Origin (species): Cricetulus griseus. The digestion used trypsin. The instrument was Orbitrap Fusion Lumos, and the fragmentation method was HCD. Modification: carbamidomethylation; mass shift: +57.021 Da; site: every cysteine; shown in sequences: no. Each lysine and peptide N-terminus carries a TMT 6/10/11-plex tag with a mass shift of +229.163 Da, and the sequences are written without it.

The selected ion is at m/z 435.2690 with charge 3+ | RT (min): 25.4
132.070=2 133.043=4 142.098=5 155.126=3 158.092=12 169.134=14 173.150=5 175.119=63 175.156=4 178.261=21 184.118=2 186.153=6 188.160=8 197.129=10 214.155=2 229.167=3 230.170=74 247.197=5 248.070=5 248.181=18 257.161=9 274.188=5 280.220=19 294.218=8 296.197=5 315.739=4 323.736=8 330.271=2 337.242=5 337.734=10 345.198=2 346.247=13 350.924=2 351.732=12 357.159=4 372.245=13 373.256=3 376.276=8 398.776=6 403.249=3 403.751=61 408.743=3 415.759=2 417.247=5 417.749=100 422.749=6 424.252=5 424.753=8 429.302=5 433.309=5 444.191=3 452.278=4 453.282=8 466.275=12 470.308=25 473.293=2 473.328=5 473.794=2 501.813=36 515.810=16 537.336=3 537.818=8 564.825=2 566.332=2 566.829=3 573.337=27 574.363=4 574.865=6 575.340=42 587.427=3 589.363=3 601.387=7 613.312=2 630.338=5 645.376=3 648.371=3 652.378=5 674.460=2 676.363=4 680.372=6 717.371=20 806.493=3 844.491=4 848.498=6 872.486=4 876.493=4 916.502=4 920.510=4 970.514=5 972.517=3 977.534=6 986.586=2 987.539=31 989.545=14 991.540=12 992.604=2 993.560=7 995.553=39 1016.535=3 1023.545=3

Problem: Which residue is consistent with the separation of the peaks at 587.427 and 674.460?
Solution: Peak-to-peak difference 87.033; matches serine (S), residue mass 87.032.

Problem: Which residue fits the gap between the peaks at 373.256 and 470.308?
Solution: Observed difference: 97.052. Matching residue: proline (P). Residue mass: 97.053.

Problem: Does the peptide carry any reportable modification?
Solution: No reportable modification.

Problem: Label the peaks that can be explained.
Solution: 175.119 -> y1 +R | 274.188 -> y2 +V | 373.256 -> y3 +V | 470.308 -> y4 +P | 630.338 -> y5 +C | 717.371 -> y6 +S | 587.427 -> b1 +K | 294.218 -> b1²⁺ | 674.460 -> b2 +S | 337.734 -> b2²⁺ | 417.749 -> b3²⁺ +C | 466.275 -> b4²⁺ +P | 515.810 -> b5²⁺ +V | 158.092 -> y1-NH3 | 257.161 -> y2-NH3 | 453.282 -> y4-NH3 | 613.312 -> y5-NH3 | 408.743 -> b3-H2O²⁺ | 806.493 -> a3 | 296.197 -> internal PVV | 357.159 -> internal CPV | 444.191 -> internal SCPV | 133.043 -> immonium C(cam) | 230.170 -> intact tag

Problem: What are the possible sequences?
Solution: KSCPVVR (prob. 99%)

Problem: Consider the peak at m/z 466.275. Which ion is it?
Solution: m/z 466.275, ion b4²⁺, the first 4 residues (KSCP), charge 2+.

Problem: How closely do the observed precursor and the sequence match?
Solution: A theoretical m/z of 435.2689 puts the error at +0.3 ppm.